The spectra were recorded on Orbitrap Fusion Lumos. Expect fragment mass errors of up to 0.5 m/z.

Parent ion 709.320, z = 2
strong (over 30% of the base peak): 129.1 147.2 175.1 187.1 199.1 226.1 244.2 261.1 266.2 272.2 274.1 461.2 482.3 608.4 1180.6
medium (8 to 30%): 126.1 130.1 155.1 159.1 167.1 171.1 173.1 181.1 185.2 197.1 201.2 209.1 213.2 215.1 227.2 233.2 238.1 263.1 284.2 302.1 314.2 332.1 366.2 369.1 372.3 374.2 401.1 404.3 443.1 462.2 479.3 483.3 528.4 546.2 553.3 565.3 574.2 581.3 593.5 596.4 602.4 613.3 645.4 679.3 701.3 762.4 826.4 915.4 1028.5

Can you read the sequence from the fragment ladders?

Precursor: m/z 709.320; charge: 2+; neutral mass: 1416.625 Da.

y series, read from the C-terminus, starting from water plus a proton (19.018):
y1 147.2: +128.2 = K/Q
y2 261.1: +113.9 = N
y3 374.2: +113.1 = L/I
y4 461.2: +87.0 = S
y5 608.4: +147.2 = F
y6 679.3: +70.9 = A
y7 826.4: +147.1 = perhaps F, or M(+15.99)
From the last y ion to the intact peptide (MH+): 591.2 = an open gap

b ions: N-terminus first, starting mass one proton (1.007):
b? 332.1: +331.1 = an open gap
b? 479.3: +147.2 = perhaps F, or M(+15.99)

Joining the ladders at b 479.3 and y 826.4: 112.9 = L/I

Partial sequence: {331.1}{147.2}L{147.1}AFSLN(K/Q). Any L could be I.

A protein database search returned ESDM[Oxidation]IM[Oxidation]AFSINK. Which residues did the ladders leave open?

ESD accounts for the 331.1 gap (calc. 331.102).
M[Oxidation] accounts for the 147.2 gap (calc. 147.035).
M[Oxidation] accounts for the 147.1 gap (calc. 147.035).
Its calculated mass is 1416.627 Da, and the precursor gives 1416.625.

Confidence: 99%
Peak identities: 129.1 -> y1-H2O, 147.2 -> y1, 199.1 -> b2-H2O, 244.2 -> y2-NH3, 261.1 -> y2, 314.2 -> b3-H2O, 332.1 -> b3, 374.2 -> y3, 461.2 -> y4, 462.2 -> y4+i, 479.3 -> b4, 574.2 -> b5-H2O, 608.4 -> y5, 679.3 -> y6, 826.4 -> y7